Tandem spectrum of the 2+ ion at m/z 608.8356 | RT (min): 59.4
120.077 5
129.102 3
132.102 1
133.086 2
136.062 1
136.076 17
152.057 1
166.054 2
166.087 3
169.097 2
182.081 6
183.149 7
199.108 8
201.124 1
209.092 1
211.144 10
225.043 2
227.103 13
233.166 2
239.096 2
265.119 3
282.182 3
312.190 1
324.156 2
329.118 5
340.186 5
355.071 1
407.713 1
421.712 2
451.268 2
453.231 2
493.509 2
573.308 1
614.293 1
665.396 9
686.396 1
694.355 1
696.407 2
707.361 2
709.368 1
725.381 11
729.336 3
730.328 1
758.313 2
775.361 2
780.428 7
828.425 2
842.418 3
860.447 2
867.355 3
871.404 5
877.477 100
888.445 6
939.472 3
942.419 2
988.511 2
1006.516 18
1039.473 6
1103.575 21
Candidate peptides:
  LPEPDLTRLY (99%)
Modifications: none; Molecular formula: C56H89N13O17; Theoretical neutral mass: 1215.6499 Da; Precursor mass error: +5.5 ppm; Share of listed intensity explained: 69%; Protein's organism: Homo sapiens; Neutral mass: 1215.657 Da; Residues whose order the peaks leave open: L6-T7, R8-L9
Identified fragments:
  136.076 immonium Y
  182.081 y1
  183.149 a2
  199.108 int(PE-CO)
  209.092 int(PE-H2O)
  211.144 b2
  227.103 int(PE)
  312.190 a3
  324.156 int(PEP)
  340.186 b3
  451.268 y3
  665.396 y5
  696.407 int(PDLTRL)
  780.428 y6
  860.447 y7-NH3
  877.477 y7
  988.511 y8-H2O
  1006.516 y8
  1103.575 y9

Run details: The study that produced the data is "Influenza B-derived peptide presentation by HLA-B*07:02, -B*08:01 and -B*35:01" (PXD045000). The sample was taken from Homo sapiens. The sample: strain: C1R.B*35:01; material: B-lymphoblastoid cells; genotype: transfected with HLA-B*35:01; treatment: uninfected; extract: HLA class I peptides immunopurified with W6/32 antibody; fraction: pool 4. Measurement was carried out with no protease digestion. MS used: Q Exactive.